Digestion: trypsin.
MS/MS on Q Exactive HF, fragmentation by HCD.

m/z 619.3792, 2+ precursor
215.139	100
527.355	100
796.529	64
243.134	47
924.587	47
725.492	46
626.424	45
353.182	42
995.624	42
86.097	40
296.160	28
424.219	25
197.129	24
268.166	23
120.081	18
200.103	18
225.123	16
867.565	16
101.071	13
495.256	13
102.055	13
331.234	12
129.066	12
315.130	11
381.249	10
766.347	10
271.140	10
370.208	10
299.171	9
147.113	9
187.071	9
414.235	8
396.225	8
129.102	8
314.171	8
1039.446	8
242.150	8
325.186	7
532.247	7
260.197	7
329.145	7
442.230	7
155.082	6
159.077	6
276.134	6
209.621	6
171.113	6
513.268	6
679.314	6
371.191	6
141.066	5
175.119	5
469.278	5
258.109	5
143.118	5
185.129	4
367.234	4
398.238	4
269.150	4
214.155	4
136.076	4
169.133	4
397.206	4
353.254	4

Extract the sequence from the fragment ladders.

Precursor (2+) at m/z 619.3792: neutral mass 1236.744 Da.

In the y series, reading runs from the C-terminus and begins at water plus a proton (19.018):
y1 147.113: +128.095 = K
y2 260.197: +113.084 = L/I
y3 331.234: +71.037 = A
y5 527.355: +196.121 = a gap that could be P + V
y6 626.424: +99.069 = V
y7 725.492: +99.068 = V
y8 796.529: +71.037 = A
y9 867.565: +71.036 = A
y10 924.587: +57.022 = G
y11 995.624: +71.037 = A
Delta (MH+ - last y): 242.13 = a gap that could be E + L/I, or K + N

b ladder, read from the N-terminal end, beginning with a proton (1.007):
b2 243.134: +242.127 = a gap that could be E + L/I, or K + N
b3 314.171: +71.037 = A
b4 371.191: +57.020 = G
b5 442.230: +71.039 = A
b6 513.268: +71.038 = A

Partial sequence: {242.127}AGAAVV{196.121}ALK. L = Leu or Ile.

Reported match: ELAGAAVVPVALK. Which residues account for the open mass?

The gap of 242.127 is EL, calculated 242.127.
The gap of 196.121 is PV, calculated 196.121.
Calculated mass 1236.744 Da; observed 1236.744 Da.

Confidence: 99%
Peaks accounted for: y1+ +K (147.11) | y2+ +L (260.20) | y3+ +A (331.23) | y5+ +PV (527.36) | y6+ +V (626.42) | y7+ +V (725.49) | y8+ +A (796.53) | y9+ +A (867.57) | y10+ +G (924.59) | y11+ +A (995.62) | b2+ +EL (243.13) | b3+ +A (314.17) | b4+ +G (371.19) | b5+ +A (442.23) | b6+ +A (513.27) | y1-H2O+ (129.10) | b2-H2O+ (225.12) | b3-H2O+ (296.16) | b4-H2O+ (353.18) | b5-H2O+ (424.22) | b6-H2O+ (495.26) | a1+ (102.06) | a2+ (215.14) | a5+ (414.24) | internal AG-CO (101.07) | internal AG (129.07) | internal AV-CO (143.12) | internal VP-CO (169.13) | internal AV (171.11) | internal LA (185.13) | internal VP (197.13) | internal AGA (200.10) | internal LAG (242.15) | internal PVA (268.17) | internal AGAA (271.14) | internal GAAV (299.17) | internal AVVP (367.23) | internal PVAL (381.25) | L/I immonium (86.10)
Further peaks fit a co-eluting peptide: GEQIFQIGSESFNNER (3+), giving y1+ (175.12) | b2+ (187.07) | b3+ (315.13) | y4+ (532.25) | y5+ (679.31) | y6+ (766.35) | y9+ (1039.45)